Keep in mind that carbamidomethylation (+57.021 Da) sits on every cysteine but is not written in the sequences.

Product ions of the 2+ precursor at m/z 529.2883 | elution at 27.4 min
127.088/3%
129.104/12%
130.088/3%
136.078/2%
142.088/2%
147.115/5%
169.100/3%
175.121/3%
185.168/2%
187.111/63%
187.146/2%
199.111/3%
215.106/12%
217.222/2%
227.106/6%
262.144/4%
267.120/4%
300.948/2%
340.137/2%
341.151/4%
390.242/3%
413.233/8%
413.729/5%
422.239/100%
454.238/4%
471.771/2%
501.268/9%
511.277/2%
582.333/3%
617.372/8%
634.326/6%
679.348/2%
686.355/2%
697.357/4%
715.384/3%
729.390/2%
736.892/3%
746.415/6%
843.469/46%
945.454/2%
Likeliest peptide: DVPENLKDK (almost certain, 99%)
Backbone bonds with an ion: 7 of 8 | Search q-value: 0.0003 | Order not shown by the fragments: N5-L6
Peaks accounted for: 129.104 -> y1-H2O, 130.088 -> y1-NH3, 147.115 -> y1, 187.111 -> a2, 199.111 -> internal PE-CO, 215.106 -> b2, 227.106 -> internal PE, 262.144 -> y2, 341.151 -> internal PEN, 390.242 -> y3, 413.233 -> y7-H2O^2+, 413.729 -> y7-NH3^2+, 422.239 -> y7^2+, 454.238 -> internal PENL, 471.771 -> y8^2+, 582.333 -> internal PENLK, 617.372 -> y5, 729.390 -> y6-NH3, 746.415 -> y6, 843.469 -> y7

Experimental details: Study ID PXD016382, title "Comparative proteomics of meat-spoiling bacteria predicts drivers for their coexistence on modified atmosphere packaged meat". Sample details: material: bacterial cells; medium: meat simulation medium; time: exponential growth phase. The digest was prepared with trypsin. The instrument was Q Exactive HF-X, and the fragmentation method was HCD.